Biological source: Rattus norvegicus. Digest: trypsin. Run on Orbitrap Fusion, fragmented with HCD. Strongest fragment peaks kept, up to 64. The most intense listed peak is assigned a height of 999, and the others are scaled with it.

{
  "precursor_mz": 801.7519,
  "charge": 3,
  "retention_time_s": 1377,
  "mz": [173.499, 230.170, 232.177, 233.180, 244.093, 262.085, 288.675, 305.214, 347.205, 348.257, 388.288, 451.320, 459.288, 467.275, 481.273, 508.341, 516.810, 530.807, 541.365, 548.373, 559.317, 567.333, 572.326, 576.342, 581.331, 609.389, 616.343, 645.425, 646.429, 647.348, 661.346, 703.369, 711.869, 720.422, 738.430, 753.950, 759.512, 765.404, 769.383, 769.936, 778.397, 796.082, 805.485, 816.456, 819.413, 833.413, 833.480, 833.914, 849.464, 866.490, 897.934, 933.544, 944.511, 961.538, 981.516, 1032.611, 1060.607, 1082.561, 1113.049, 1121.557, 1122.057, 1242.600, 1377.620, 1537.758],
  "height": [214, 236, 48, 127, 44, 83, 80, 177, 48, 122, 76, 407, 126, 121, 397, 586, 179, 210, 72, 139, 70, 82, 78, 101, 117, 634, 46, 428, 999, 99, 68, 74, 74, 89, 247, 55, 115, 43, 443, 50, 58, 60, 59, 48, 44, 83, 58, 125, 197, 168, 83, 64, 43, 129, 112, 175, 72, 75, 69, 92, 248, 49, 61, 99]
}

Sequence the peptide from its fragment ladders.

For the precursor at m/z 801.7519 in charge state 3+, the neutral mass is 2402.234 Da.

y series, C-terminal end first, starting from the mass of water plus a proton (19.018):
y1 451.320: +432.302 = K(+304.21)
y2 508.341: +57.021 = G
y3 609.389: +101.048 = T
y4 738.430: +129.041 = E
y5 866.490: +128.060 = Q
y6 981.516: +115.026 = D
y7 1082.561: +101.045 = T
y8 1242.600: +160.039 = C(+57.02)
Subtracting the last y ion from MH+: 1160.64 = a gap, left open

b series | from N-terminus | start H+ (1.007):
b2 576.342: +575.335 = tentatively D + R, after taking off the terminal +304.21, order unknown
b 833.480: +257.138 = tentatively R + T, order unknown
b 961.538: +128.058 = Q
b 1060.607: +99.069 = V
b 1537.758: +477.151 = a gap, left open

The complement of y 1242.600 lies 101.04 from b 1060.607: T

That gives [575.335 Da][257.138 Da]QVTC[Carbamidomethyl]TDQETGK[TMTpro]; these steps do not settle the rest.

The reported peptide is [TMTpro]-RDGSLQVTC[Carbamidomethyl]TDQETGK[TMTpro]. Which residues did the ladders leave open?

[TMTpro]-RD weighs 575.335, for the gap of 575.335.
GSL weighs 257.138, for the gap of 257.138.
Total: 2402.236 Da calculated, 2402.234 Da from the precursor.

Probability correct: 99%
Fragment annotation:
244.093: int DQ
262.085: int TC[Carbamidomethyl]
288.675: b2(2+)
305.214: tag ion
451.320: y1
481.273: b6(2+)
508.341: y2
530.807: b7(2+)
559.317: b2-17
572.326: b8-18(2+)
576.342: b2
581.331: b8(2+)
609.389: y3
616.343: b3-17
661.346: b9(2+)
703.369: b4-17
711.869: b10(2+)
720.422: y4-18
738.430: y4
769.383: b11(2+)
796.082: precursor-17(3+)
805.485: a5
816.456: b5-17
833.413: b12(2+)
833.480: b5
833.914: y12-17(2+)
849.464: y5-17
866.490: y5
897.934: b13(2+)
933.544: a6
944.511: b6-17
961.538: b6
981.516: y6
1032.611: a7
1060.607: b7
1082.561: y7
1242.600: y8
1537.758: b11